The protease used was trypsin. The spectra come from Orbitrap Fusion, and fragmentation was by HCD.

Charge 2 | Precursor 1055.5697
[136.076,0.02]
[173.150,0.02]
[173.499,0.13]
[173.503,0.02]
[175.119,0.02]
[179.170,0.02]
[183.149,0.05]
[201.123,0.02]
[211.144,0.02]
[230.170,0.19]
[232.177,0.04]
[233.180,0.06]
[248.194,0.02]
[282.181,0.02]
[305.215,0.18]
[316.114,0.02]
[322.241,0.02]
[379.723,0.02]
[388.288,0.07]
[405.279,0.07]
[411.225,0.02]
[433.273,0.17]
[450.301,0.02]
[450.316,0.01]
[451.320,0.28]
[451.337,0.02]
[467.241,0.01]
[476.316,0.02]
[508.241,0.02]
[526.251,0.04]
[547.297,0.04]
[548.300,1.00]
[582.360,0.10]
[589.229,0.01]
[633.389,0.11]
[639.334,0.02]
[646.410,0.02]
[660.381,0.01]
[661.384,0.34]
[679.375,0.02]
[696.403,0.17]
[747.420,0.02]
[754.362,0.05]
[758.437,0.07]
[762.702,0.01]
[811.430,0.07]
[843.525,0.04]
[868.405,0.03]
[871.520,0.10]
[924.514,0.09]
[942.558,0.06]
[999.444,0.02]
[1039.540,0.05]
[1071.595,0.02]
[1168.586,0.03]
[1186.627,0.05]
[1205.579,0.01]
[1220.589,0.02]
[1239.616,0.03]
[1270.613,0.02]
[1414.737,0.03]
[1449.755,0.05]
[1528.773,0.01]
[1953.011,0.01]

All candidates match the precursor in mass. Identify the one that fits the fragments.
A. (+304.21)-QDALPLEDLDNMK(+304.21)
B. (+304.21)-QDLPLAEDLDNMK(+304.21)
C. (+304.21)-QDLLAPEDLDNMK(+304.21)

Answer: B

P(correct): 0.99
Assignments: [(183.15, "int. LP-CO"), (211.14, "int. LP"), (282.18, "int. PLA"), (305.22, "tag ion"), (316.11, "int. AED"), (405.28, "a1"), (411.23, "int. PLAE"), (433.27, "b1"), (451.32, "y1"), (526.25, "int. PLAED"), (548.30, "b2"), (582.36, "y2"), (633.39, "a3"), (639.33, "int. PLAEDL"), (661.38, "b3"), (679.38, "y3-NH3"), (696.40, "y3"), (758.44, "b4"), (811.43, "y4"), (843.53, "a5"), (871.52, "b5"), (924.51, "y5"), (942.56, "b6"), (1039.54, "y6"), (1071.60, "b7"), (1168.59, "y7"), (1186.63, "b8"), (1239.62, "y8"), (1414.74, "b10"), (1449.76, "y10"), (1528.77, "b11")]